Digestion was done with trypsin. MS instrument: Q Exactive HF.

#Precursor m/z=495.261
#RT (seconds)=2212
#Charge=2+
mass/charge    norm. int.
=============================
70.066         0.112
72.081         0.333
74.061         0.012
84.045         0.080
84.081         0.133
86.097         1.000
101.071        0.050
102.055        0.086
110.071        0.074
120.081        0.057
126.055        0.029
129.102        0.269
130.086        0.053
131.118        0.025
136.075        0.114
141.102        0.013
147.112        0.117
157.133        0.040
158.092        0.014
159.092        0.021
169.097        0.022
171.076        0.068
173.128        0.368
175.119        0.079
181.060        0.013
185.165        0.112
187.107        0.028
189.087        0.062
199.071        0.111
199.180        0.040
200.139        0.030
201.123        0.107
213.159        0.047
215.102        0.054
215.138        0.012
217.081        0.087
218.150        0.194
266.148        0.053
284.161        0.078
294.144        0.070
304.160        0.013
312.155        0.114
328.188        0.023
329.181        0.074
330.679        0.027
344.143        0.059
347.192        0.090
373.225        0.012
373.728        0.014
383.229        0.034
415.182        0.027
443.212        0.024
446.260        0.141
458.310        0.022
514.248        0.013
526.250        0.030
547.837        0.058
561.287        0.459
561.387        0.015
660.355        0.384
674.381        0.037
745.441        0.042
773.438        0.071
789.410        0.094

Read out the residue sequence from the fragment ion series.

Precursor m/z = 495.261, charge = 2+, neutral mass = 988.507 Da.

y ladder, read from the C-terminal end, beginning with water plus a proton (19.018):
y1 147.112: +128.094 = K
y2 218.150: +71.038 = A
y3 347.192: +129.042 = E
y4 446.260: +99.068 = V
y5 561.287: +115.027 = D
y6 660.355: +99.068 = V
y7 773.438: +113.083 = L/I
Between the last y ion and the whole peptide (MH+): 216.08 = a gap, perhaps D + T, or E + S

Partial sequence: {216.08}LVDVEAK. Read L as L or I.

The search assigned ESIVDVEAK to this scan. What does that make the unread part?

Gap 216.08 -> ES (216.075)
Its calculated mass is 988.508 Da, and the precursor gives 988.507.

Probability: 0.99
What each peak is:
72.081,immonium V
84.045,immonium E-H2O
84.081,immonium K-NH3
86.097,immonium L/I
102.055,a1
129.102,y1-H2O
130.086,y1-NH3
147.112,y1
185.165,internal-IV-CO
187.107,internal-VD-CO
189.087,a2
199.071,b2-H2O
200.139,y2-H2O
201.123,y2-NH3
213.159,internal-IV
215.102,internal-VD
217.081,b2
218.150,y2
312.155,b3-H2O
328.188,internal-IVD
329.181,y3-H2O
330.679,y6 2+
344.143,internal-DVE
347.192,y3
415.182,internal-DVEA
443.212,internal-VDVE
446.260,y4
526.250,b5-H2O
561.287,y5
660.355,y6
773.438,y7